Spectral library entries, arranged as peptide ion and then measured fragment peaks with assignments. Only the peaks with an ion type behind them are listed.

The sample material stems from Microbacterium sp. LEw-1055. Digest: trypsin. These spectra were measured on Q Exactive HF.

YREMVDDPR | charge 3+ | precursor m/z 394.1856
• (104.054 6.3%) = imm M
• (158.093 7.2%) = y1-NH3
• (175.119 46.5%) = y1
• (272.172 100.0%) = y2
• (303.145 6.0%) = b2-NH3
• (320.168 9.5%) = b2
• (421.217 7.1%) = a3
• (449.214 17.5%) = b3
• (552.263 16.5%) = a4
• (580.255 6.7%) = b4
Reliability: confident